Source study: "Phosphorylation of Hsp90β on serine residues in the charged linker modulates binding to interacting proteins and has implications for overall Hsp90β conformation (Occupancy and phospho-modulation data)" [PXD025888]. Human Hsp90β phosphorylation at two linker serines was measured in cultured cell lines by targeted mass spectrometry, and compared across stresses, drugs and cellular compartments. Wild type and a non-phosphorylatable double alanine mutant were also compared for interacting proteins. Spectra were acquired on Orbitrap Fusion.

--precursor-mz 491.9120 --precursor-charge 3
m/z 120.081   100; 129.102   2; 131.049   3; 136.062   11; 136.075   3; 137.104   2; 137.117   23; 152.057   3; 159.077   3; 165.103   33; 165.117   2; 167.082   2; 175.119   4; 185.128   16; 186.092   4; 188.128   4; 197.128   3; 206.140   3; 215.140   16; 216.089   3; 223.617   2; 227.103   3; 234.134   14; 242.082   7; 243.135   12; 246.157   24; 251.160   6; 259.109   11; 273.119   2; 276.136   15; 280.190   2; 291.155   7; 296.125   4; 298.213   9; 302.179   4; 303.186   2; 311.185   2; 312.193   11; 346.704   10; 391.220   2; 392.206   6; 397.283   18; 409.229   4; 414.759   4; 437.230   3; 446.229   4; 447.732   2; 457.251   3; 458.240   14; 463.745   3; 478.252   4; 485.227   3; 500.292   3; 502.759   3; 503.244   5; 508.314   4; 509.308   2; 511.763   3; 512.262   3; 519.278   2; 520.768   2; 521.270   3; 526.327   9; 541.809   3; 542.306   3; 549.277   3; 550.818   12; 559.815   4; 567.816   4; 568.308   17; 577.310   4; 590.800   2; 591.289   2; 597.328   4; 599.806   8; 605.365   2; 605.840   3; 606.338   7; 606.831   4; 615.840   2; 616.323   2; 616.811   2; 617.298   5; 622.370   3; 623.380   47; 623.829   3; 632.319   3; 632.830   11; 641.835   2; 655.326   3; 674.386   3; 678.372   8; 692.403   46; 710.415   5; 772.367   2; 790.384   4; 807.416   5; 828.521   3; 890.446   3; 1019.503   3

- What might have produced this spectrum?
  FQTGNK[Label:13C(6)15N(2)]S[Phospho]PEVLR[Label:13C(6)15N(4)] 99%

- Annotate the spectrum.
  120.081 (imm. F); 159.077 (internal TG); 185.128 (y1); 227.103 (internal PE); 251.160 (internal NK[Label:13C(6)15N(2)]); 259.109 (b2-NH3); 273.119 (internal TGN); 276.136 (b2); 298.213 (y2); 303.186 (y5-H2O 2+); 312.193 (y5 2+); 346.704 (y6-H3PO4 2+); 397.283 (y3); 409.229 (internal TGNK[Label:13C(6)15N(2)]); 414.759 (y7-H3PO4 2+); 463.745 (y7 2+); 500.292 (y9-H3PO4 2+); 508.314 (y4-H2O); 509.308 (y4-H2O isotope); 511.763 (y8-H2O 2+); 512.262 (y8-NH3 2+); 520.768 (y8 2+); 521.270 (y8 2+ isotope); 526.327 (y4); 549.277 (y9 2+); 550.818 (y10-H3PO4 2+); 590.800 (y10-H2O 2+); 591.289 (y10-NH3 2+); 599.806 (y10 2+); 605.365 (y5-H2O); 623.380 (y5); 655.326 (y11-NH3 2+); 692.403 (y6-H3PO4); 772.367 (y6-H2O); 790.384 (y6); 828.521 (y7-H3PO4)

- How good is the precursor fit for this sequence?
  The error is -0.1 ppm, given a calculated m/z of 491.9121.

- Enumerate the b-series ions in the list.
  b2.

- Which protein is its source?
  Chloride channel CLIC-like protein 1 (CLCC1, Q96S66), residues 432 to 443.